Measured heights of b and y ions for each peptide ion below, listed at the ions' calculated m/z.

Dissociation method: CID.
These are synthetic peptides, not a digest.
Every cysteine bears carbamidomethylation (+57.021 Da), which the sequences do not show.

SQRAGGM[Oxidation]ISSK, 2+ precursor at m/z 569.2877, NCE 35
216.098,1750 <b2+>;234.145,2522 <y2+>;279.143,206 <b6++>;291.152,319 <y5++>;
321.177,5044 <y3+>;348.173,284 <y7++>;372.199,2693 <b3+>;409.203,160 <b8++>;
434.261,1864 <y4+>;443.236,2438 <b4+>;452.719,2339 <b9++>;496.235,10000 <b10++>;
500.258,3337 <b5+>;525.772,6582 <y10++>;557.279,9653 <b6+>;581.296,631 <y5+>;
638.318,1478 <y6+>;695.339,1877 <y7+>;704.314,3821 <b7+>;766.376,2976 <y8+>;
817.398,5127 <b8+>;904.431,6050 <b9+>;922.477,598 <y9+>;991.463,5347 <b10+>

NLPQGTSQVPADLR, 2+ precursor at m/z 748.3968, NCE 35
228.134,41 <b2+>;288.203,356 <y2+>;325.187,24 <b3+>;403.230,35 <y3+>;
453.246,69 <b4+>;474.267,23 <y4+>;493.767,32 <y9++>;510.267,30 <b5+>;
522.278,17 <y10++>;571.320,2225 <y5+>;586.307,6 <y11++>;611.315,197 <b6+>;
634.833,10000 <y12++>;670.388,366 <y6+>;691.375,276 <y13++>;698.347,157 <b7+>;
798.447,149 <y7+>;826.405,166 <b8+>;885.479,362 <y8+>;925.474,1173 <b9+>;
986.527,113 <y9+>;1022.527,17 <b10+>;1043.548,276 <y10+>;1093.564,35 <b11+>;
1171.607,25 <y11+>;1208.591,212 <b12+>;1268.659,514 <y12+>;1321.675,65 <b13+>;
1381.743,7 <y13+>

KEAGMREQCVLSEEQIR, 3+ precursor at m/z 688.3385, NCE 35
258.145,128 <b2+>;259.126,47 <b5++>;273.156,3 <y4++>;288.203,414 <y2+>;
329.182,76 <b3+>;337.176,21 <b6++>;381.193,81 <y6++>;386.203,41 <b4+>;
401.697,94 <b7++>;416.262,418 <y3+>;437.735,104 <y7++>;465.727,83 <b8++>;
487.269,79 <y8++>;517.244,183 <b5+>;545.304,887 <y4+>;545.742,887 <b9++>;
567.285,164 <y9++>;595.276,1549 <b10++>;631.314,275 <y10++>;651.818,2505 <b11++>;
673.345,589 <b6+>;674.347,967 <y5+>;695.334,140 <b12++>;695.835,140 <y11++>;
759.856,269 <b13++>;761.379,2720 <y6+>;773.886,348 <y12++>;802.388,223 <b7+>;
824.377,342 <b14++>;839.406,401 <y13++>;867.917,1429 <y14++>;874.463,2208 <y7+>;
888.406,291 <b15++>;903.435,8037 <y15++>;930.446,243 <b8+>;944.948,348 <b16++>;
967.957,10000 <y16++>;973.531,809 <y8+>;1090.477,51 <b9+>;1133.562,224 <y9+>;
1189.545,46 <b10+>;1261.620,121 <y10+>;1302.629,40 <b11+>;1389.661,21 <b12+>;
1390.663,54 <y11+>;1647.746,6 <b14+>

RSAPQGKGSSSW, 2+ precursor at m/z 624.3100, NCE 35
205.097,817 <y1+>;244.140,1429 <b2+>;292.129,1853 <y2+>;315.178,5923 <b3+>;
326.158,114 <y6++>;354.669,997 <y7++>;363.206,161 <b7++>;379.161,501 <y3+>;
391.717,615 <b8++>;412.230,1050 <b4+>;435.233,1161 <b9++>;467.225,408 <y9++>;
478.749,3030 <b10++>;502.743,787 <y10++>;522.265,3213 <b11++>;523.215,2450 <y5+>;
540.289,8755 <b5+>;597.310,9331 <b6+>;651.310,1843 <y6+>;708.331,4822 <y7+>;
725.405,10000 <b7+>;782.427,2917 <b8+>;869.459,2311 <b9+>;933.442,2556 <y9+>;
956.491,1265 <b10+>;1004.480,500 <y10+>;1043.523,308 <b11+>;1091.512,349 <y11+>

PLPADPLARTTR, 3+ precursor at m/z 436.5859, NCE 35
175.119,3 <y1+>;211.144,1050 <b2+>;267.161,1 <y4++>;276.167,4 <y2+>;
302.680,2 <y5++>;308.197,8 <b3+>;377.214,1 <y3+>;379.234,8 <b4+>;
407.748,1763 <y7++>;465.262,32 <y8++>;466.272,13 <b9++>;494.261,458 <b5+>;
500.780,56 <y9++>;516.795,9 <b10++>;533.315,4 <y4+>;549.307,10000 <y10++>;
567.319,9 <b11++>;591.314,4 <b6+>;604.353,20 <y5+>;605.849,103 <y11++>;
704.398,3 <b7+>;814.489,4 <y7+>

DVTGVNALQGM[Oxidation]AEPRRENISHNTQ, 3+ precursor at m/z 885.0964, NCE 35
248.124,11 <y2+>;250.117,9 <y4++>;316.150,205 <b3+>;350.175,18 <y6++>;
362.167,108 <y3+>;373.172,464 <b4+>;407.196,21 <y7++>;472.240,589 <b5+>;
499.226,124 <y4+>;549.768,32 <y9++>;586.258,372 <y5+>;586.283,372 <b6+>;
657.320,486 <b7+>;676.345,1048 <y11++>;699.342,164 <y6+>;740.866,325 <y12++>;
770.404,368 <b8+>;776.385,448 <y13++>;778.380,200 <b15++>;849.902,461 <y14++>;
856.431,245 <b16++>;878.413,99 <y15++>;898.463,128 <b9+>;942.428,2384 <y8+>;
942.443,2384 <y16++>;955.484,69 <b10+>;977.974,232 <b18++>;998.984,3347 <y17++>;
1078.032,122 <b20++>;1091.525,10000 <y19++>;1098.529,124 <y9+>;1102.520,79 <b11+>;
1141.059,1433 <y20++>;1146.561,1214 <b21++>;1173.557,376 <b12+>;1203.583,977 <b22++>;
1254.106,112 <b23++>;1254.630,530 <y10+>;1269.628,48 <y23++>;1302.599,252 <b13+>;
1351.682,83 <y11+>;1399.652,17 <b14+>;1480.725,4 <y12+>;1711.854,7 <b16+>

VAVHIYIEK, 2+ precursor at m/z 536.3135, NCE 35
171.113,703 <b2+>;204.124,11 <b4++>;270.181,307 <b3+>;276.155,629 <y2+>;
333.197,8 <y5++>;342.197,32 <b6++>;389.239,631 <y3+>;401.727,6377 <y6++>;
407.240,1331 <b4+>;451.261,10000 <y7++>;463.261,42 <b8++>;486.779,4749 <y8++>;
520.324,1455 <b5+>;552.303,2452 <y4+>;665.387,4158 <y5+>;683.388,840 <b6+>;
796.472,1102 <b7+>;802.446,5176 <y6+>;901.514,1902 <y7+>;925.514,1511 <b8+>;
972.551,326 <y8+>

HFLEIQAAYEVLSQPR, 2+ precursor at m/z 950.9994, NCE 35
272.172,1130 <y2+>;285.135,2385 <b2+>;398.219,1035 <b3+>;400.230,1647 <y3+>;
455.743,397 <b8++>;487.262,3972 <y4+>;496.264,326 <y8++>;527.261,4055 <b4+>;
537.274,562 <b9++>;567.301,452 <y10++>;600.346,4111 <y5+>;631.330,780 <y11++>;
640.345,4678 <b5+>;651.330,830 <b11++>;699.415,4712 <y6+>;707.872,938 <b12++>;
751.388,2820 <b13++>;752.394,1808 <y13++>;768.404,4414 <b6+>;815.417,4895 <b14++>;
828.457,6113 <y7+>;839.441,4880 <b7+>;863.944,1273 <b15++>;882.470,1815 <y15++>;
910.478,7568 <b8+>;991.521,7578 <y8+>;1062.558,8594 <y9+>;1073.542,3394 <b9+>;
1133.595,8882 <y10+>;1202.584,3337 <b10+>;1261.654,10000 <y11+>;1301.652,4167 <b11+>;
1374.738,5410 <y12+>;1414.737,4270 <b12+>;1501.769,1720 <b13+>;1503.780,5981 <y13+>;
1616.864,7974 <y14+>;1629.827,3298 <b14+>;1726.880,1816 <b15+>;1763.933,1327 <y15+>

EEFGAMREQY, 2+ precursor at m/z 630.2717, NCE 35
182.081,1136 <y1+>;259.092,1952 <b2+>;310.140,1074 <y2+>;399.184,104 <y6++>;
406.161,867 <b3+>;427.695,270 <y7++>;439.182,970 <y3+>;463.182,133 <b4+>;
501.229,8936 <y8++>;534.219,1448 <b5+>;539.735,7935 <b9++>;565.750,288 <y9++>;
595.283,8101 <y4+>;665.260,988 <b6+>;726.324,10000 <y5+>;797.361,2123 <y6+>;
821.361,1677 <b7+>;854.383,5708 <y7+>;950.404,1451 <b8+>;1001.451,3999 <y8+>;
1078.462,1196 <b9+>

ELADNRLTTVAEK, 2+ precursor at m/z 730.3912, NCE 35
243.134,187 <b2+>;276.155,1327 <y2+>;314.171,217 <b3+>;347.193,3430 <y3+>;
350.175,369 <b6++>;381.224,85 <y7++>;429.198,500 <b4+>;446.261,1266 <y4+>;
457.241,181 <b8++>;459.274,313 <y8++>;507.764,526 <b9++>;516.296,10000 <y9++>;
543.241,442 <b5+>;547.309,1869 <y5+>;557.299,241 <b10++>;573.809,931 <y10++>;
592.817,438 <b11++>;609.328,2010 <y11++>;648.356,1313 <y6+>;657.338,417 <b12++>;
665.870,6279 <y12++>;699.342,2179 <b6+>;761.440,867 <y7+>;812.426,904 <b7+>;
913.474,1738 <b8+>;917.541,610 <y8+>;1014.521,1624 <b9+>;1031.584,2076 <y9+>;
1113.590,5303 <b10+>;1146.611,505 <y10+>;1184.627,3284 <b11+>;1217.648,362 <y11+>;
1313.670,4724 <b12+>

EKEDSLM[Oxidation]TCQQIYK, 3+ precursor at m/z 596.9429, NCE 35
194.097,38 <b3++>;212.134,163 <y3++>;258.145,442 <b2+>;276.163,296 <y4++>;
295.127,100 <b5++>;310.176,7822 <y2+>;340.192,586 <y5++>;387.187,402 <b3+>;
420.208,1161 <y6++>;423.260,2605 <y3+>;425.187,2593 <b7++>;470.731,6636 <y7++>;
475.710,1635 <b8++>;502.214,1175 <b4+>;544.249,10000 <y8++>;551.319,2935 <y4+>;
555.726,2125 <b9++>;589.246,8350 <b5+>;619.755,1082 <b10++>;644.307,1168 <y10++>;
679.377,5220 <y5+>;683.784,955 <b11++>;701.821,410 <y11++>;702.330,2598 <b6+>;
740.326,4749 <b12++>;766.342,1836 <y12++>;821.858,6152 <b13++>;830.389,338 <y13++>;
839.408,3225 <y6+>;849.366,1350 <b7+>;940.456,7031 <y7+>;950.414,649 <b8+>;
1087.491,576 <y8+>;1110.444,180 <b9+>;1238.503,60 <b10+>;1366.561,51 <b11+>

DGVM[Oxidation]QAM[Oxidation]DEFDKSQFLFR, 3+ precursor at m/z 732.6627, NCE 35
272.124,720 <b3+>;322.187,343 <y2+>;399.219,126 <y6++>;419.159,790 <b4+>;
435.271,541 <y3+>;463.266,764 <y7++>;520.780,445 <y8++>;547.218,496 <b5+>;
582.340,1523 <y4+>;594.314,852 <y9++>;618.255,621 <b6+>;658.835,914 <y10++>;
700.279,613 <b12++>;710.398,1176 <y5+>;716.349,1952 <y11++>;743.795,109 <b13++>;
765.291,292 <b7+>;789.867,3301 <y12++>;797.430,832 <y6+>;807.824,460 <b14++>;
825.385,6079 <y13++>;881.358,2157 <b15++>;889.414,6099 <y14++>;925.525,369 <y7+>;
937.900,144 <b16++>;962.932,10000 <y15++>;1009.360,285 <b9+>;1011.435,475 <b17++>;
1012.466,296 <y16++>;1040.552,87 <y8+>;1040.977,87 <y17++>;1156.429,224 <b10+>;
1187.621,7 <y9+>;1271.455,187 <b11+>;1316.663,90 <y10+>

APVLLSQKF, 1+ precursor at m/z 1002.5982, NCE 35
294.181,312 <y2+>;381.250,2068 <b4+>;422.240,355 <y3+>;494.334,5249 <b5+>;
509.272,2915 <y4+>;581.366,1998 <b6+>;622.356,2305 <y5+>;709.424,7676 <b7+>;
735.440,4624 <y6+>;834.508,563 <y7+>;837.519,10000 <b8+>;931.561,530 <y8+>

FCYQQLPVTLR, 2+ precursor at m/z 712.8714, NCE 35
288.203,356 <y2+>;293.190,13 <y5++>;308.106,1716 <b2+>;389.251,1339 <y3+>;
471.170,1082 <b3+>;477.790,100 <y8++>;488.319,401 <y4+>;559.322,416 <y9++>;
585.372,10000 <y5+>;599.228,1000 <b4+>;639.337,684 <y10++>;698.456,3418 <y6+>;
727.287,878 <b5+>;826.515,2686 <y7+>;840.371,4543 <b6+>;937.424,388 <b7+>;
954.573,1902 <y8+>;1036.492,1108 <b8+>;1117.636,3599 <y9+>;1137.540,498 <b9+>;
1250.624,593 <b10+>;1277.667,67 <y10+>